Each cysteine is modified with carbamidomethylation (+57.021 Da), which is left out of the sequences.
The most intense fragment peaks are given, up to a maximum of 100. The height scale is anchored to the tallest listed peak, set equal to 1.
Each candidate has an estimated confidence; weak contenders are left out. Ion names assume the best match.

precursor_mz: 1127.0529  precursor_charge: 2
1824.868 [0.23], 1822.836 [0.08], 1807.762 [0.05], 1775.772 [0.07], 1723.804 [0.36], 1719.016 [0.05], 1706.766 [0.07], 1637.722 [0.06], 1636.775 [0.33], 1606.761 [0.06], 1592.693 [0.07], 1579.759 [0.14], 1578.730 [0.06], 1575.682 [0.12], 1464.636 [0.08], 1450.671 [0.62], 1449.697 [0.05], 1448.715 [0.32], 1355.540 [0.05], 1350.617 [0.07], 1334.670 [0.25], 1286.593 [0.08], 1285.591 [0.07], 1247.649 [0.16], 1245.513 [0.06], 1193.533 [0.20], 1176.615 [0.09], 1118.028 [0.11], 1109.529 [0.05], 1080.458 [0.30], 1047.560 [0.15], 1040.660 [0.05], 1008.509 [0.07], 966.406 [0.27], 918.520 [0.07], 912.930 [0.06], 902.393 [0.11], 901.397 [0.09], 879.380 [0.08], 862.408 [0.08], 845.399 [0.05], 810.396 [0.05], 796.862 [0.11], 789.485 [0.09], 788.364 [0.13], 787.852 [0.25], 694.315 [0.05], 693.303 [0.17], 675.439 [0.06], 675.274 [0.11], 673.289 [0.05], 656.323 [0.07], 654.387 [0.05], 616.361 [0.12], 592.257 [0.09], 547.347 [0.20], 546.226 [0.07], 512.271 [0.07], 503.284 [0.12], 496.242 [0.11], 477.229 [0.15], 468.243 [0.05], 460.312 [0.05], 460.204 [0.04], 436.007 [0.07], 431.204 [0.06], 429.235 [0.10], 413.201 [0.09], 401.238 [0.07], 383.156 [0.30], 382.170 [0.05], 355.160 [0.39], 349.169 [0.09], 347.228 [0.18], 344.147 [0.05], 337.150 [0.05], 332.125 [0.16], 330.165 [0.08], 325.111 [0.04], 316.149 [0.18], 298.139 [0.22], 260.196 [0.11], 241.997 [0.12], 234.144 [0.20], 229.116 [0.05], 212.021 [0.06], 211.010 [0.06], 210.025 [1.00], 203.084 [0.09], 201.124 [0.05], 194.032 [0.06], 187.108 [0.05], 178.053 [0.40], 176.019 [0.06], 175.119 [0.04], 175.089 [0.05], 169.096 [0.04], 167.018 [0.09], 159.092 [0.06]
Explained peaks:
169.096 → b2-H2O+
187.108 → b2+
260.196 → y2+
298.139 → b3-H2O+
316.149 → b3+
330.165 → internal SEL
347.228 → y3+
401.238 → a4+
429.235 → b4+
460.312 → y4+
512.271 → b5-H2O+
547.347 → y5+
656.323 → b7-H2O+
675.439 → y6+
789.485 → y7+
810.396 → y15-NH3++
862.408 → y16++
901.397 → b9-H2O+
902.393 → b9-NH3+
912.930 → y17++
918.520 → y8+
1047.560 → y9+
1118.028 → parent-H2O++
1176.615 → y10+
1247.649 → y11+
1334.670 → y12+
1448.715 → y13+
1464.636 → b14+
1579.759 → y14+
1636.775 → y15+
1706.766 → b16+
1723.804 → y16+
1775.772 → b17-H2O+
1824.868 → y17+
Call: VSELTSGMNSAEEENKSLSLK, confident
Error: +3.1 ppm
Explained intensity: 35%
Backbone bonds with an ion: 18 of 20
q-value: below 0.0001
Stretches of unproven order: V1-S2, L20-K21

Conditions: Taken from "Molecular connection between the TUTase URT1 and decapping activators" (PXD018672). The sample was obtained from Arabidopsis thaliana. Cleavage enzyme: trypsin.